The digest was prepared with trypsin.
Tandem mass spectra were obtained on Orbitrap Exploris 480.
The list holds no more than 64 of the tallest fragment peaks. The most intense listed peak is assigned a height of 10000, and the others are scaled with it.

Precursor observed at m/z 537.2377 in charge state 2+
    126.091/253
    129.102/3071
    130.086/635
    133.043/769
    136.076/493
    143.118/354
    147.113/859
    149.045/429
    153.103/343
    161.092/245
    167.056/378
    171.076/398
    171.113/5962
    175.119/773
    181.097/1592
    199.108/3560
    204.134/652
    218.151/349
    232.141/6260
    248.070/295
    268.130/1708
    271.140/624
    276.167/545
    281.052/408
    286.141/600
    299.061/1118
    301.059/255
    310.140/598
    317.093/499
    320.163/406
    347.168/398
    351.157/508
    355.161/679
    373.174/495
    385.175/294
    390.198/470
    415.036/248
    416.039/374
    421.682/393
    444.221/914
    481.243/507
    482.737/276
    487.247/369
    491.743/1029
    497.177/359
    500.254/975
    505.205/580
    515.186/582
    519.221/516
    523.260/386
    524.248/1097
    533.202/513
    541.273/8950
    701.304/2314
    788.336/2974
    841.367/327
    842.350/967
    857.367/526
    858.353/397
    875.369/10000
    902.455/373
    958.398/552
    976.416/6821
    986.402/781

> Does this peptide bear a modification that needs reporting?
Yes, it is modified: carbamidomethylation on C5.

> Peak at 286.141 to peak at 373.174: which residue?
A gap of 87.033 fits serine (S), residue mass 87.032.

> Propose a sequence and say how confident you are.
PTSSC[+57.0215]PPDGR, 0.99

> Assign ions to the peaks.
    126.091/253 [n/a]
    129.102/3071 [n/a]
    130.086/635 [n/a]
    133.043/769 [Imm-C(cam)]
    136.076/493 [n/a]
    143.118/354 [n/a]
    147.113/859 [n/a]
    149.045/429 [n/a]
    153.103/343 [n/a]
    161.092/245 [n/a]
    167.056/378 [n/a]
    171.076/398 [n/a]
    171.113/5962 [a2]
    175.119/773 [y1]
    181.097/1592 [b2-H2O]
    199.108/3560 [b2]
    204.134/652 [n/a]
    218.151/349 [n/a]
    232.141/6260 [y2]
    248.070/295 [internal SC[+57.0215]]
    268.130/1708 [b3-H2O]
    271.140/624 [y5^2]
    276.167/545 [n/a]
    281.052/408 [n/a]
    286.141/600 [b3]
    299.061/1118 [n/a]
    301.059/255 [n/a]
    310.140/598 [internal PPD]
    317.093/499 [n/a]
    320.163/406 [n/a]
    347.168/398 [y3]
    351.157/508 [y6^2]
    355.161/679 [b4-H2O]
    373.174/495 [b4]
    385.175/294 [n/a]
    390.198/470 [n/a]
    415.036/248 [n/a]
    416.039/374 [n/a]
    421.682/393 [n/a]
    444.221/914 [y4]
    481.243/507 [n/a]
    482.737/276 [n/a]
    487.247/369 [n/a]
    491.743/1029 [n/a]
    497.177/359 [n/a]
    500.254/975 [n/a]
    505.205/580 [a5]
    515.186/582 [n/a]
    519.221/516 [n/a]
    523.260/386 [y5-H2O]
    524.248/1097 [y5-NH3]
    533.202/513 [b5]
    541.273/8950 [y5]
    701.304/2314 [y6]
    788.336/2974 [y7]
    841.367/327 [n/a]
    842.350/967 [n/a]
    857.367/526 [n/a]
    858.353/397 [n/a]
    875.369/10000 [y8]
    902.455/373 [n/a]
    958.398/552 [y9-H2O]
    976.416/6821 [y9]
    986.402/781 [n/a]

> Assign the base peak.
m/z 875.369 is due to y8, that is, the last 8 residues (SSCPPDGR), charge 1+.

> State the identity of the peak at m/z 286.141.
m/z 286.141 is b3: the first 3 residues (PTS), charge 1+.

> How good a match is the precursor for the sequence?
m/z (calc) = 537.2377; error = +0.1 ppm.